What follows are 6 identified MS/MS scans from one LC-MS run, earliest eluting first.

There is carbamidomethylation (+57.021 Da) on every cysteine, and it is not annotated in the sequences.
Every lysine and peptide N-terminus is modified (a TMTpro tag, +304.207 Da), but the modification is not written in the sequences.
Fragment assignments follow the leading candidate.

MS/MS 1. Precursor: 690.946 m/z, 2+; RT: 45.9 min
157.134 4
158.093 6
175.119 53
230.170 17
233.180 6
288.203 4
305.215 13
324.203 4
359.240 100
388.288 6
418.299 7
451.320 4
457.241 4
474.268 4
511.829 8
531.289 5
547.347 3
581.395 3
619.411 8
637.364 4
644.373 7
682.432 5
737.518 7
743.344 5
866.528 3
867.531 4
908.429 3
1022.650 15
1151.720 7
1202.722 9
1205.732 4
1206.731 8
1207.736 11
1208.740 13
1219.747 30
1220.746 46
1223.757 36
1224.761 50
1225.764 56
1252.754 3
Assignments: 158.093: y1-NH3 | 175.119: y1 | 288.203: y2 | 305.215: tag ion | 359.240: y3 | 457.241: y4-NH3 | 474.268: y4 | 511.829: b4 2+ | 531.289: y5 | 547.347: b5 2+ | 644.373: y6 | 682.432: parent-NH3 2+ | 737.518: b1 | 1022.650: b4
Suggested sequence: KIGDALR (99%)
Modifications: only the fixed ones

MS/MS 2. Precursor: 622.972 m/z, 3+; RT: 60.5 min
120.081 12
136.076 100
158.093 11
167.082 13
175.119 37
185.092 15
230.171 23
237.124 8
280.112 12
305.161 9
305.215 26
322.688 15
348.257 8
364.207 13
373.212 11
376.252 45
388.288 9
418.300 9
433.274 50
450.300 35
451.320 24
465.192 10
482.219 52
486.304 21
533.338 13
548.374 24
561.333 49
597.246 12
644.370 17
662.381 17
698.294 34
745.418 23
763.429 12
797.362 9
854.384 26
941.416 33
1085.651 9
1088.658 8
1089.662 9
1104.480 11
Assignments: 120.081: imm F | 136.076: imm Y | 158.093: y1-NH3 | 175.119: y1 | 305.161: y2-NH3 | 305.215: tag ion | 348.257: a1 | 376.252: b1 | 433.274: b2 | 465.192: y3-NH3 | 482.219: y3 | 533.338: a3 | 561.333: b3 | 597.246: y4 | 644.370: b4-H2O | 662.381: b4 | 698.294: y5 | 745.418: b5-H2O | 763.429: b5 | 797.362: y6 | 854.384: y7 | 941.416: y8 | 1104.480: y9
Suggested sequence: AGQTTYSGVTDCFR (99%)
Modifications: only the fixed ones | Source protein: Electrogenic aspartate/glutamate antiporter SLC25A13, mitochondrial (Slc25a13, F1LZW6) | Location: 555-568 | Species: Rattus norvegicus

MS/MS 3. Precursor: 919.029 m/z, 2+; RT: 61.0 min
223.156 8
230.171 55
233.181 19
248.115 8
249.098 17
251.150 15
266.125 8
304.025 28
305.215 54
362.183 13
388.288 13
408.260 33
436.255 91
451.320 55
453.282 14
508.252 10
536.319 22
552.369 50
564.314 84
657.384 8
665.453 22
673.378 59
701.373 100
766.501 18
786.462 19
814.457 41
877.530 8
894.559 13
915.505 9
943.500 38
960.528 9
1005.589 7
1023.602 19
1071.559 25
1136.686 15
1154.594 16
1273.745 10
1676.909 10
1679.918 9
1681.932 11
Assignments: 223.156: int(HL-CO) | 251.150: int(HL) | 266.125: int(QH) | 305.215: tag ion | 408.260: a1 | 436.255: b1 | 451.320: y1 | 508.252: int(QHLE) | 536.319: a2 | 552.369: y2 | 564.314: b2 | 665.453: y3 | 673.378: a3 | 701.373: b3 | 766.501: y4 | 786.462: a4 | 814.457: b4 | 877.530: y5-NH3 | 894.559: y5 | 915.505: a5 | 943.500: b5 | 1005.589: y6-H2O | 1023.602: y6 | 1071.559: b6 | 1136.686: y7 | 1154.594: b7-H2O | 1273.745: y8
Suggested sequence: MQHLEQTLTK (99%)
Modifications: only the fixed ones

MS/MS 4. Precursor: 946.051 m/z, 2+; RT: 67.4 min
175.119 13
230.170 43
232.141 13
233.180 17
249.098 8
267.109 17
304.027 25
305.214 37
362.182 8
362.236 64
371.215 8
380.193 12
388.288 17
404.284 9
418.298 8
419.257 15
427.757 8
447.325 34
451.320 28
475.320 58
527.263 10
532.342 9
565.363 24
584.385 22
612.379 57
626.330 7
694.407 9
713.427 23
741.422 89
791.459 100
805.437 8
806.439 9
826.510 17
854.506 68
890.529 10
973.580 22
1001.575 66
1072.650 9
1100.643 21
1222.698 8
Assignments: 249.098: int(HE-H2O) | 267.109: int(HE) | 305.214: tag ion | 362.182: int(IHE-H2O) | 362.236: b1 | 380.193: int(IHE) | 427.757: b5 2+ | 447.325: a2 | 451.320: y1 | 475.320: b2 | 527.263: int(HELF) | 565.363: y2 | 584.385: a3 | 612.379: b3 | 694.407: y3 | 713.427: a4 | 741.422: b4 | 791.459: y4 | 826.510: a5 | 854.506: b5 | 890.529: y5 | 973.580: a6 | 1001.575: b6 | 1072.650: a7 | 1100.643: b7
Suggested sequence: GIHELFVPENK (99%)
Modifications: only the fixed ones | Source protein: 3'-phosphoadenosine 5'-phosphosulfate synthase 2 (Papss2, F7FL77) | Location: 222-232 | Species: Rattus norvegicus

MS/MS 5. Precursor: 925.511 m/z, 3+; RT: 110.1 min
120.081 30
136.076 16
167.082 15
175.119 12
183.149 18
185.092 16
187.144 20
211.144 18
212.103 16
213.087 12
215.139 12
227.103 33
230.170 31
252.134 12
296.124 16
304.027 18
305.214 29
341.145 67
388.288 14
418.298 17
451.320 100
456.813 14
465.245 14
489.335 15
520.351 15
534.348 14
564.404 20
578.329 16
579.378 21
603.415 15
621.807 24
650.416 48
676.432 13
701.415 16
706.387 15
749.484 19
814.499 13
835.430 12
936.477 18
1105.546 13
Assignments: 120.081: imm F | 305.214: tag ion | 451.320: y1 | 465.245: b1 | 564.404: y2 | 578.329: b2 | 706.387: b3 | 835.430: b4 | 936.477: b5
Suggested sequence: CLQETIQSFTLTNQELLK (90%)
Modifications: only the fixed ones | Source protein: Transmembrane protein 214 (Tmem214, A1L1L2) | Location: 433-450 | Species: Rattus norvegicus

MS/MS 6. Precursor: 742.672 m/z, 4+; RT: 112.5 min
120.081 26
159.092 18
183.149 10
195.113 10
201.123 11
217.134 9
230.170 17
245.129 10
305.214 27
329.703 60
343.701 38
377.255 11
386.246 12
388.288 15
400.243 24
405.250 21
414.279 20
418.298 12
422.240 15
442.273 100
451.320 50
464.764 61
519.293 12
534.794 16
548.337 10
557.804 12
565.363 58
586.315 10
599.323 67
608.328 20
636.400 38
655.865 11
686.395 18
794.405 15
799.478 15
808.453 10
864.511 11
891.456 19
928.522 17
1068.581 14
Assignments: 120.081: imm F | 159.092: imm W | 195.113: int(PP) | 217.134: int(PF-CO) | 245.129: int(PF) | 305.214: tag ion | 343.701: b3 2+ | 400.243: b4 2+ | 405.250: int(LPPP) | 414.279: a1 | 422.240: int(PPLN) | 442.273: b1 | 451.320: y1 | 464.764: b5 2+ | 519.293: int(PPPLN) | 548.337: y2-NH3 | 557.804: b6 2+ | 565.363: y2 | 599.323: b7-H2O 2+ | 608.328: b7 2+ | 636.400: y3 | 655.865: b8-H2O 2+ | 686.395: b3 | 799.478: b4 | 864.511: y5 | 928.522: b5
Suggested sequence: HPFIEWTLPPPLNSGLDLANK (99%)
Modifications: only the fixed ones | Source protein: Sulfotransferase (Sult1c3, A0ABK0LBZ6) | Location: 114-134 | Species: Rattus norvegicus

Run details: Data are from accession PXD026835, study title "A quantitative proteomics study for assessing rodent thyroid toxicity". In terms of species, the sample is from Rattus norvegicus. The sample: strain: Wistar (RjHan:WI), male; material: liver; fraction: 1. The protease used was trypsin. Acquisition details: instrument Q Exactive HF, fragmentation HCD.